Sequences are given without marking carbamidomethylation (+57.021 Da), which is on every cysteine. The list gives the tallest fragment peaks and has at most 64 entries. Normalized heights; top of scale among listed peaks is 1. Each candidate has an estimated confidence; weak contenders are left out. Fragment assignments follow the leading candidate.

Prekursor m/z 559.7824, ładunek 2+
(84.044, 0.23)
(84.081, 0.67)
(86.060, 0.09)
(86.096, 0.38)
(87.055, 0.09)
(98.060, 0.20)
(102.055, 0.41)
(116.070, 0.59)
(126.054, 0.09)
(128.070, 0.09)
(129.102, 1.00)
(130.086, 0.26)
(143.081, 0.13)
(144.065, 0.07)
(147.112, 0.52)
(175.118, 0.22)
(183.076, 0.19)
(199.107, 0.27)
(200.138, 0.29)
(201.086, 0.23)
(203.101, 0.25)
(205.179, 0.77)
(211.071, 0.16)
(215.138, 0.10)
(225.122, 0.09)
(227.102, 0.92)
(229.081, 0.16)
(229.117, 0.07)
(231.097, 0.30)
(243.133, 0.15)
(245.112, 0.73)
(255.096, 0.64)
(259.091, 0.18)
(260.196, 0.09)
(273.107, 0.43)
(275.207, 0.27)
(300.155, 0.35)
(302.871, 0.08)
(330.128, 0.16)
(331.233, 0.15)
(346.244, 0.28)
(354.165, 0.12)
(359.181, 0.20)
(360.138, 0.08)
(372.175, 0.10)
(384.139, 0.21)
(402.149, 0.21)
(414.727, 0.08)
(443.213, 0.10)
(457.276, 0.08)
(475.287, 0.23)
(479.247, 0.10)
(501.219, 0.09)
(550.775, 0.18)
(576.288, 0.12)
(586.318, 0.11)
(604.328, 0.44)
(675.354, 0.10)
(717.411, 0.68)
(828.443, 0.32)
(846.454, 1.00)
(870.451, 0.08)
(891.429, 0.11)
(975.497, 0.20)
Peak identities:
147.112 → y1 +K
275.207 → y2 +K
346.244 → y3 +A
475.287 → y4 +E
604.328 → y5 +E
717.411 → y6 +L
846.454 → y7 +E
975.497 → y8 +E
144.065 → b1 +[+42.0106]-T
273.107 → b2 +E
402.149 → b3 +E
129.102 → y1-H2O
130.086 → y1-NH3
457.276 → y4-H2O
586.318 → y5-H2O
828.443 → y7-H2O
414.727 → y7-H2O^2
479.247 → y8-H2O^2
255.096 → b2-H2O
384.139 → b3-H2O
116.070 → a1
245.112 → a2
550.775 → parent-H2O^2
183.076 → internal-EA-H2O
200.138 → internal-AK
201.086 → internal-EA
215.138 → internal-EL-CO
225.122 → internal-EL-H2O
231.097 → internal-EE-CO
243.133 → internal-EL
259.091 → internal-EE
330.128 → internal-EEA
354.165 → internal-EEL-H2O
372.175 → internal-EEL
443.213 → internal-LEEA
501.219 → internal-EELE
84.044 → immonium E-H2O
84.081 → immonium K-NH3
86.096 → immonium L/I
102.055 → immonium E
Matches:
  [+42.0106]-TEELEEAKK (confidence 85%)
  anything else (confidence 15%)
Mods: acetylation on the N-terminus
Elemental formula: C47H79N11O20
Backbone bonds with an ion: 8 of 8
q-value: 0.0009
Neutral mass: 1117.550 Da

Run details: Taxon: Mus musculus. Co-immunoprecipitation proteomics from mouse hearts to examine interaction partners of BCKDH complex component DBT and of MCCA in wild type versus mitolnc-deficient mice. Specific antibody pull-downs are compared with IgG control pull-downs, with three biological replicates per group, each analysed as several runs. Conditions of this sample: genotype: wild type; treatment: anti-DBT antibody pull-down. The proteins were cleaved with trypsin. The instrument was Q Exactive, and the fragmentation method was HCD.